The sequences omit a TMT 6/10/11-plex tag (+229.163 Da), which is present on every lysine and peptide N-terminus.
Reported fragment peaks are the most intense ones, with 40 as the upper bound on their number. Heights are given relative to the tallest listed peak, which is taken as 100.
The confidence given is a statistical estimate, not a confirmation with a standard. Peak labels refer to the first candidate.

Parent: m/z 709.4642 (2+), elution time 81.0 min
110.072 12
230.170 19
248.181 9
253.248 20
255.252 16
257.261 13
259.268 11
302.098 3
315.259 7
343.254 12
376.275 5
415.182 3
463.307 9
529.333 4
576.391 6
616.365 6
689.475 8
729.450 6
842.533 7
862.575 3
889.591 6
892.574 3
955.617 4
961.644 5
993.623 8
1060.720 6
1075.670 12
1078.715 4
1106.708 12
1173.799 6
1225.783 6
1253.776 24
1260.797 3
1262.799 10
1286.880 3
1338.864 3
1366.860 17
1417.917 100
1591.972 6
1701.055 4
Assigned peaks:
230.170	tag ion
315.259	a1
343.254	b1
376.275	y1
463.307	y2
529.333	b2
576.391	y3
616.365	b3
689.475	y4
729.450	b4
842.533	b5
889.591	y6
955.617	b6
1075.670	y7
1417.917	p
Match: IWSILISK (near certain)
Mods: only the fixed ones
Monoisotopic mass: 1416.9110 Da
Precursor error: +2.0 ppm
Matched intensity: 50%
Bond coverage: 7 of 7
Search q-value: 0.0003
Protein match: Uncharacterized protein (KIW84_032929, A0A9D4XYV0)
Location: 628-635
Species: Pisum sativum
Neutral mass: 1416.914 Da

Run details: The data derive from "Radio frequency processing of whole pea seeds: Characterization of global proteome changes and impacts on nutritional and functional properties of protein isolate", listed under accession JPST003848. The biological material was derived from Lathyrus oleraceus subsp. oleraceus. Recorded for this sample: material: seed protein isolate. The sample was digested using trypsin. The experiment used Q Exactive as its mass spectrometer.